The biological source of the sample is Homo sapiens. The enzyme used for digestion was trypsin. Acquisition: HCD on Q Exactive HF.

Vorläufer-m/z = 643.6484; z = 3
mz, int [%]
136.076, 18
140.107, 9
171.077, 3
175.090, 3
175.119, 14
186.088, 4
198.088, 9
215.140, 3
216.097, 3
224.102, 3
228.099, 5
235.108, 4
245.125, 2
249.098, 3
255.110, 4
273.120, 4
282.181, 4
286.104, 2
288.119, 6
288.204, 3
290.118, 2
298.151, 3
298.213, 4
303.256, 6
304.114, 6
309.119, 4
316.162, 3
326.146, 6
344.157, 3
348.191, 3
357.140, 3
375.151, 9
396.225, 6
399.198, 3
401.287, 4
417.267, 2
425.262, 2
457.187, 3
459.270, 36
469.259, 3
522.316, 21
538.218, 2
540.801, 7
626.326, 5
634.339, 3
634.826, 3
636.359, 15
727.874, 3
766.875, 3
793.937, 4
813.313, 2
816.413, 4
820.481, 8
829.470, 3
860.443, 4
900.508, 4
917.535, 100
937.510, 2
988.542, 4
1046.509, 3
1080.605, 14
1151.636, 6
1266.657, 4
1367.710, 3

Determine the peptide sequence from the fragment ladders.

The uncharged mass of the precursor at m/z 643.6484 (3+) is 1927.923 Da.

Start at 19.018 (water plus a proton) and follow the y series from the C-terminus:
y1 175.119: +156.101 = R
y2 288.204: +113.085 = L/I
y3 425.262: +137.058 = H
y4 522.316: +97.054 = P
y5 636.359: +114.043 = N
y 820.481: +184.122 = a gap that may be A + L/I (this step gives no order)
y 917.535: +97.054 = P
y 1080.605: +163.070 = Y
y 1151.636: +71.031 = A
y 1266.657: +115.021 = D
y 1367.710: +101.053 = T
MH+ minus the last y ion: 561.22 = residues left unassigned

b ladder (N-terminus first), start = proton (1.007):
b 186.088: +185.081 = a gap that may be A + N, or G + Q (this step gives no order)
b 273.120: +87.032 = S
b 344.157: +71.037 = A

Given the precursor mass, the b ion at 344.157 and the y ion at 1367.710 break bonds that are 218.07 apart: a gap that may be A + M(+15.99), or M + S (this step gives no order)

Combined: (185.081 Da)SA(218.07 Da)TDAYP(184.122 Da)NPHLR. These steps give only the mass of each gap. L is written for L/I.

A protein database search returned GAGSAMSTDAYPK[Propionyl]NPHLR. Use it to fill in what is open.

185.081 Da is GAG, whose residues add up to 185.080.
218.07 Da is MS, whose residues add up to 218.073.
184.122 Da is K[Propionyl], whose residues add up to 184.121.
The peptide's calculated mass is 1927.921 Da.

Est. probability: 0.90
Matched peaks: 175.119 = y1, 288.204 = y2, 425.262 = y3, 522.316 = y4, 636.359 = y5, 820.481 = y6, 917.535 = y7, 459.270 = y7^2, 1080.605 = y8, 540.801 = y8^2, 1151.636 = y9, 1266.657 = y10, 1367.710 = y11, 727.874 = y12^2, 186.088 = b3, 273.120 = b4, 344.157 = b5, 900.508 = y7-NH3, 255.110 = b4-H2O, 326.146 = b5-H2O, 457.187 = b6-H2O, 245.125 = a4, 316.162 = a5, 198.088 = int(AGS-H2O), 216.097 = int(AGS), 235.108 = int(AY), 282.181 = int(PK[Propionyl]), 286.104 = int(STD-H2O), 288.119 = int(TDA), 290.118 = int(SAM), 304.114 = int(STD), 375.151 = int(STDA), 396.225 = int(PK[Propionyl]N), 136.076 = imm. Y